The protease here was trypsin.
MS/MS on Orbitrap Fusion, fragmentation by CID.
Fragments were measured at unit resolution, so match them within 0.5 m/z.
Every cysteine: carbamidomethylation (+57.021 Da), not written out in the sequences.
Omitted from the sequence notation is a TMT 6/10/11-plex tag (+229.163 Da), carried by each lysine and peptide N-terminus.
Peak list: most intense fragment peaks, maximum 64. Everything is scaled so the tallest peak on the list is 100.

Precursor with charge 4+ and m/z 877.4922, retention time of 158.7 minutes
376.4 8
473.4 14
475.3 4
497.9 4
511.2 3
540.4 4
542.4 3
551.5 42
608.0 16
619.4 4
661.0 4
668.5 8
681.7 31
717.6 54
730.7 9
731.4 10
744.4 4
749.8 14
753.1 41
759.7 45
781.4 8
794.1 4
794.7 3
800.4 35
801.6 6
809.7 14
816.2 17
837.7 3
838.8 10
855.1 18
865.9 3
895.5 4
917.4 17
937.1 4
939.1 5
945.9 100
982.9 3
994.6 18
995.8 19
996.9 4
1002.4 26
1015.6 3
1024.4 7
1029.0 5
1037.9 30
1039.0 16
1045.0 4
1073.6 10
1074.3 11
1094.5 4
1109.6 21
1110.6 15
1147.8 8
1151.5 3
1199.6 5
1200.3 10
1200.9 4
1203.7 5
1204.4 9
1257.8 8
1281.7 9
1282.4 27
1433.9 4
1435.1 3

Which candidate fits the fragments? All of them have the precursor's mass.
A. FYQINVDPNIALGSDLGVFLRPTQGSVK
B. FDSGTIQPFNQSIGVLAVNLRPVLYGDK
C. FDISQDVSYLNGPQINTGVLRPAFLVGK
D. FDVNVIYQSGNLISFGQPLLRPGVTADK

A fits best. The b and y ions that match come to 27 for A, 3 for B, 3 for C and 3 for D.

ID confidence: almost certain
Annotation:
y1: 376.4
y7++: 473.4
y2: 475.3
b2: 540.4
y8++: 551.5
y9++: 608.0
y4: 619.4
b3: 668.5
y10++: 681.7
b10++: 717.6
b11++: 753.1
y12++: 759.7
b4: 781.4
y21+++: 800.4
b12++: 809.7
y13++: 816.2
y22+++: 838.8
b5: 895.5
y15++: 917.4
b15++: 939.1
y16++: 945.9
b6: 994.6
b16++: 995.8
y17++: 1002.4
y18++: 1037.9
b18++: 1073.6
y19++: 1094.5
b7: 1109.6
b7 iso1: 1110.6
y20++: 1151.5
y21++: 1199.6
b20++: 1203.7
b21++: 1281.7
b10: 1433.9
b10 iso1: 1435.1